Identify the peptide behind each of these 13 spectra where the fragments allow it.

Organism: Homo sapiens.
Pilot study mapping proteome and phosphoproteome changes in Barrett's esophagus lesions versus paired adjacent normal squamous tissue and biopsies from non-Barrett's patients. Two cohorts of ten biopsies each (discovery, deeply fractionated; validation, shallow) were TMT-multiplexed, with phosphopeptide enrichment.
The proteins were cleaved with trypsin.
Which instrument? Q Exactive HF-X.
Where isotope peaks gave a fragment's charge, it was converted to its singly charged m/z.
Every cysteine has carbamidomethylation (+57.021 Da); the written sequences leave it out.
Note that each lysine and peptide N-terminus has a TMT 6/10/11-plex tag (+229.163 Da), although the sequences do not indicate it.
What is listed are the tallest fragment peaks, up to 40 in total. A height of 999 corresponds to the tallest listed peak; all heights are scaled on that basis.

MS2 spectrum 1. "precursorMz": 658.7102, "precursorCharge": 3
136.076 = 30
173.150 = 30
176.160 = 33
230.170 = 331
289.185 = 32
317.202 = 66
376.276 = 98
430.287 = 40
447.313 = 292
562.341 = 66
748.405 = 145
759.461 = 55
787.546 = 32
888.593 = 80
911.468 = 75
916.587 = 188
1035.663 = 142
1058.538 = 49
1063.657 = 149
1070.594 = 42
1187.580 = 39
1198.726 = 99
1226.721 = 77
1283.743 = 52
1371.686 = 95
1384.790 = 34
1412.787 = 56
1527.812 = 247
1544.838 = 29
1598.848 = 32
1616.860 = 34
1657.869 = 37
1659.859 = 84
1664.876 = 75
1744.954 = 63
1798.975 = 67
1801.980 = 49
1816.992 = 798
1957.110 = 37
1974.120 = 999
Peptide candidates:
1. SLKEFYGEDAK, very high
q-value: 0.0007
Annotation:
p	1974.120
cleaved tag	230.170
y2	447.313
b9	1527.812
b4	916.587
b5	1063.657
y5	748.405
a5	1035.663
a6	1198.726
y1	376.276
a4	888.593
b6	1226.721
y6	911.468
b1	317.202
y3	562.341
b8	1412.787
b7	1283.743
y7	1058.538
b2	430.287
y8	1187.580
a8	1384.790
b3	787.546
b10	1598.848
Y immonium	136.076
y9	1544.838

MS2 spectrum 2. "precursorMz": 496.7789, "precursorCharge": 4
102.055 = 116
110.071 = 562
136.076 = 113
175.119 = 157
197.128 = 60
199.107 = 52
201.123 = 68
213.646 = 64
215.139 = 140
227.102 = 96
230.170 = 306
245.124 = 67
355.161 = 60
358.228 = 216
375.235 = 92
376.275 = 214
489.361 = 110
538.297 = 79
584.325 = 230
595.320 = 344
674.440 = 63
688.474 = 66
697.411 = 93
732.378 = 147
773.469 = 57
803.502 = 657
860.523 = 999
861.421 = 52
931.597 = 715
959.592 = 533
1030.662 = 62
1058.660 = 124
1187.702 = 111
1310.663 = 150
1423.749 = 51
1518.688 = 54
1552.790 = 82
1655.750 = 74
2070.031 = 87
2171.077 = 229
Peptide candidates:
1. QPELPEQQMGQLK, high
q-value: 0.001
Annotation:
cleaved tag	230.170
b3	584.325
b1	358.228
y1	376.275
b9	1310.663
E immonium	102.055
y2	489.361
b4	697.411
y4	674.440

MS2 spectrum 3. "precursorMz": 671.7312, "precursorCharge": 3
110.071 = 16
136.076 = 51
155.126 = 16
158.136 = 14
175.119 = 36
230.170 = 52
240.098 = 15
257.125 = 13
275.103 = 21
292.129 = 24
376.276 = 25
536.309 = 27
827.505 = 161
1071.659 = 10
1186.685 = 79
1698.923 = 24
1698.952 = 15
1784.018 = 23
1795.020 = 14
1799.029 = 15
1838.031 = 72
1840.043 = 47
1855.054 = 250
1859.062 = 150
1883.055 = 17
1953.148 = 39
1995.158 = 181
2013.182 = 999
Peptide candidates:
1. GENALKDAHSKR, high
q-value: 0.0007
Annotation:
p	2013.182
y5	827.505
b7	1186.685
cleaved tag	230.170
y1	175.119
H immonium	110.071
b6	1071.659

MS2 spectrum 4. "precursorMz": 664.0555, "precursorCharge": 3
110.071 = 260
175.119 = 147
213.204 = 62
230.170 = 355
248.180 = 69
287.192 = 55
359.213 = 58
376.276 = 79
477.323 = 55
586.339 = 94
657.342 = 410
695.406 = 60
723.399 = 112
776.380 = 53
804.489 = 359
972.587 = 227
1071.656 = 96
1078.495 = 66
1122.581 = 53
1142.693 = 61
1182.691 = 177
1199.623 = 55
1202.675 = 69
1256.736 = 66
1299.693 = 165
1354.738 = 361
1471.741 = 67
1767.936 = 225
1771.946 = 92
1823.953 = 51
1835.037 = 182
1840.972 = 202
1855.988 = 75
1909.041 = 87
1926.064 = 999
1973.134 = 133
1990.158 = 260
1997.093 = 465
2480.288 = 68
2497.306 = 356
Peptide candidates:
1. GKQAEVANQETK, high
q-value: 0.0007
Annotation:
cleaved tag	230.170
p	1990.158
b5	972.587
b6	1071.656
y1	376.276
b8	1256.736
b7	1142.693
b1	287.192
y2	477.323

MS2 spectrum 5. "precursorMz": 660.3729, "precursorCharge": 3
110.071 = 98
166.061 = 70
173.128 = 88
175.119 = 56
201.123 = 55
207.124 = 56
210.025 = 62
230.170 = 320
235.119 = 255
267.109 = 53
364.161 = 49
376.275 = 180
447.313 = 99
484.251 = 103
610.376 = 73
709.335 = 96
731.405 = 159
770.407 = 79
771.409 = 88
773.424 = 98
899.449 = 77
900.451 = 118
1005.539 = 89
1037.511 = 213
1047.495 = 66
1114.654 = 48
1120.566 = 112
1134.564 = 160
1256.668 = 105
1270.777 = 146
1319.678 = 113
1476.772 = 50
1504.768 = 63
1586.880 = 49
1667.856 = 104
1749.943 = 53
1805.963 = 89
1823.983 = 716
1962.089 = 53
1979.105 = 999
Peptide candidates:
1. YNSDKSSTYVK, high
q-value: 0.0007
Annotation:
p	1979.105
cleaved tag	230.170
y1	376.275
y7	1270.777
b4	709.335
b9	1504.768
a9	1476.772
y10	1586.880

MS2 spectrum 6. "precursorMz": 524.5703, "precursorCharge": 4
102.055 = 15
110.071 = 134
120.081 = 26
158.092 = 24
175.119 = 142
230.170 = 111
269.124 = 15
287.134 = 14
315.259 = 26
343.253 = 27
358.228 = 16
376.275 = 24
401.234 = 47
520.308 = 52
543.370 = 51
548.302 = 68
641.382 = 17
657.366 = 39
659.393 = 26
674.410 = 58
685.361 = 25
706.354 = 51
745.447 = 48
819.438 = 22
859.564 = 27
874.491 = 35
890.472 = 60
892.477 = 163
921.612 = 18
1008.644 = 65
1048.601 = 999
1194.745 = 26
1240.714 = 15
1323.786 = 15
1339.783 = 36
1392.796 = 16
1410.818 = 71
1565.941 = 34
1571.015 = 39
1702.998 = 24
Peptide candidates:
1. QISTLESVSTSKK, high
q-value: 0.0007
Annotation:
cleaved tag	230.170
y5	1008.644
p-NH3++++	520.308
y7	1194.745
b4	659.393
y1	376.275
y4	921.612
b4-H2O	641.382
b1	358.228
E immonium	102.055
y8	1323.786

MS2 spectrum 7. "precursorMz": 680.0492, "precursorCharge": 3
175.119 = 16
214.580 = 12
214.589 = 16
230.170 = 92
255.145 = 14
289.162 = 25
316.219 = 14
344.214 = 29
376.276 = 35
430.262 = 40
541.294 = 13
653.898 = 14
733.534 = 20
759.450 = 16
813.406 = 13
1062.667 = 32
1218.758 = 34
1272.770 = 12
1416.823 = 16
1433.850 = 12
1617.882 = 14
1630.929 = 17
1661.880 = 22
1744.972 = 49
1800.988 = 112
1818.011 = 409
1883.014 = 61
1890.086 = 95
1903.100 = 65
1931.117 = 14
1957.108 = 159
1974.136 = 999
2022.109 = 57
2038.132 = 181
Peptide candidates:
1. NNM[Oxidation]QSGVNNTKK, high
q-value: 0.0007
Annotation:
p	2038.132
cleaved tag	230.170
a2	430.262
y1	376.276
y7	1218.758
y5	1062.667
b1	344.214
y2	733.534
y11-CH4SO	1630.929
y9-NH3	1416.823
a1	316.219
b6-CH4SO	813.406
b3-CH4SO	541.294
y9	1433.850

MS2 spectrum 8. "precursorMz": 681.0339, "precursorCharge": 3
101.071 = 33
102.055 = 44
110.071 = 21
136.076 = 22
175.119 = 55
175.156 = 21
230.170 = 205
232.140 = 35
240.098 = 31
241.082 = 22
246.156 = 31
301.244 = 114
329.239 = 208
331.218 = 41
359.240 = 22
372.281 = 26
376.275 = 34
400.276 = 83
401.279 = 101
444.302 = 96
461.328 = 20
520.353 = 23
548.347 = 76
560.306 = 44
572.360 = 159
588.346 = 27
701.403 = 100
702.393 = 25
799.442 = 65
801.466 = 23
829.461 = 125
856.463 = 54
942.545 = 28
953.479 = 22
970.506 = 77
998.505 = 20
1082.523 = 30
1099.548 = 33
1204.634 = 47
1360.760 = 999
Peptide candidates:
1. TLQEQLENGPNTQLAR, very high
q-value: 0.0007
Annotation:
cleaved tag	230.170
b3	572.360
b5	829.461
b4	701.403
b2	444.302
y9	970.506
y7	799.442
y1	175.119
y8	856.463
E immonium	102.055
b1	331.218
Q immonium	101.071
y10	1099.548
y2	246.156
y10-NH3	1082.523
b6	942.545
y5	588.346
y6	702.393
a5	801.466
y3	359.240
y9-NH3	953.479

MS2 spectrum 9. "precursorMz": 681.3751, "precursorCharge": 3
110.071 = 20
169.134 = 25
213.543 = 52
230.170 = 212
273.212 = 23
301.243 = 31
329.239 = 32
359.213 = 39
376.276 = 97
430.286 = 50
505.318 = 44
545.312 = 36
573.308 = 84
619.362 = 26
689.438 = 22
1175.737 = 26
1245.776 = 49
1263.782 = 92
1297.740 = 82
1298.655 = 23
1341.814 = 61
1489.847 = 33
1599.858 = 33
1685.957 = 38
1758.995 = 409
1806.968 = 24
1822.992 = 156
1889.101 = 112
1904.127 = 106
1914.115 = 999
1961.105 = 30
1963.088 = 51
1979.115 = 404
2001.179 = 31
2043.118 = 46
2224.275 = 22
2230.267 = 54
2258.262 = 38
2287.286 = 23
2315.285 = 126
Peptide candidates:
1. EVDM[Oxidation]M[Oxidation]KEALEK, high
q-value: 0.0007
Annotation:
cleaved tag	230.170
y1	376.276
b3	573.308
a2	430.286
y2	505.318
b1	359.213
a3	545.312
y6	1175.737
y4	689.438

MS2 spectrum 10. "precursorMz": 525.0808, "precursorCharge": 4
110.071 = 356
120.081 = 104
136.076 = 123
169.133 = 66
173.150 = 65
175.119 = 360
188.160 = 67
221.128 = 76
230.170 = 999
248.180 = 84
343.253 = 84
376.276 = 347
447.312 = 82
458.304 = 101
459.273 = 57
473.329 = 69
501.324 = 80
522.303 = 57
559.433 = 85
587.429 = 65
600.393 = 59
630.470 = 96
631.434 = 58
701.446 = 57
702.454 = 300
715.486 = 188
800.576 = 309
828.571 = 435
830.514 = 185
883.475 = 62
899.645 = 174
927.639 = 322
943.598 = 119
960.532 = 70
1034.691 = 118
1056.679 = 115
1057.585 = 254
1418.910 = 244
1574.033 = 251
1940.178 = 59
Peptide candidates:
1. KAGLVIPPEKSDR, very high
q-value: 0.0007
Annotation:
cleaved tag	230.170
b4	828.571
y1	175.119
b5	927.639
a4	800.576
y7	1057.585
b3	715.486
a5	899.645
a2	630.470
a1	559.433
y6	960.532
b1	587.429
internal PPEKSD	883.475

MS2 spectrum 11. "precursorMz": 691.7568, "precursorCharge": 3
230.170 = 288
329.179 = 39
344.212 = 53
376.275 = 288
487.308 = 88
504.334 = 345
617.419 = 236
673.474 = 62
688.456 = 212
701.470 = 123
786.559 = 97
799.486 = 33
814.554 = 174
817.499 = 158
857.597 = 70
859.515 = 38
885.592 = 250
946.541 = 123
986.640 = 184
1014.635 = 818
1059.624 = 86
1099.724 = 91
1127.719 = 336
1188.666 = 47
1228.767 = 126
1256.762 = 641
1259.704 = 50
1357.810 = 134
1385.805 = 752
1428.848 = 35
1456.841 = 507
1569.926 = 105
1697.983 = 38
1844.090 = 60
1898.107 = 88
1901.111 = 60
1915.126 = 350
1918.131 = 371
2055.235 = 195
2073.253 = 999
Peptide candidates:
1. NKLAELEEALQK, very high
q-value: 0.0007
Annotation:
p	2073.253
b5	1014.635
b8	1385.805
b7	1256.762
b9	1456.841
y2	504.334
b6	1127.719
y1	376.275
cleaved tag	230.170
b4	885.592
y3	617.419
y4	688.456
a5	986.640
b3	814.554
y5	817.499
a8	1357.810
a7	1228.767
b2	701.470
y6	946.541
b10	1569.926
a3	786.559
a6	1099.724
y2-NH3	487.308
y7	1059.624
a4	857.597
a2	673.474
b1	344.212
y9	1259.704
y8	1188.666
b11	1697.983
a9	1428.848
y5-H2O	799.486

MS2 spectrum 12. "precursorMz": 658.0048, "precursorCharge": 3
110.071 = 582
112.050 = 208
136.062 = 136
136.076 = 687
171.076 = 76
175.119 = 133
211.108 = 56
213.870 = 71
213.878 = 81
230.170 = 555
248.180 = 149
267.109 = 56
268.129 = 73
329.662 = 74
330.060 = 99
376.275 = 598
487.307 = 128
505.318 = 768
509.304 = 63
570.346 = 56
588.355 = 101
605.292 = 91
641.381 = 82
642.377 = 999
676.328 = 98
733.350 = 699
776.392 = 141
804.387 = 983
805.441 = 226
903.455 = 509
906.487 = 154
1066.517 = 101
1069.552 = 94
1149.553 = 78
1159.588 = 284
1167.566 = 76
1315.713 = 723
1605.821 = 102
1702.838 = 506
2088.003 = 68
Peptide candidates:
1. NCTAGAVYTYHEK, very high
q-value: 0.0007
Annotation:
y3	642.377
b6	804.387
y2	505.318
b5	733.350
Y immonium	136.076
y1	376.275
H immonium	110.071
cleaved tag	230.170
b7	903.455
y4	805.441
y5	906.487
a6	776.392
y2-H2O	487.307
b8	1066.517
b4	676.328
y6	1069.552
b3	605.292
b9-H2O	1149.553
b9	1167.566
internal HE	267.109

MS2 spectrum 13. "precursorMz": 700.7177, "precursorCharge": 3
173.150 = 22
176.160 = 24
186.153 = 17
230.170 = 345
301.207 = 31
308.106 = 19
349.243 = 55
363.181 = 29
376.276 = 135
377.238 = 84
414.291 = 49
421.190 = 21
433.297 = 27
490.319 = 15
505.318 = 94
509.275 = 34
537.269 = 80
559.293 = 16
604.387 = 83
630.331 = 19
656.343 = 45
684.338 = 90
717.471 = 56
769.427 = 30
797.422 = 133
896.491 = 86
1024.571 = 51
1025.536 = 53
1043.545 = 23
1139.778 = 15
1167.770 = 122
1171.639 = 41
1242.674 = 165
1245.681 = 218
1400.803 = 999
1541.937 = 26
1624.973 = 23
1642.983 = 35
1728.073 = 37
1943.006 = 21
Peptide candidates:
1. SFFKEALQGVGDMGR, low
Annotation:
cleaved tag	230.170
y3	363.181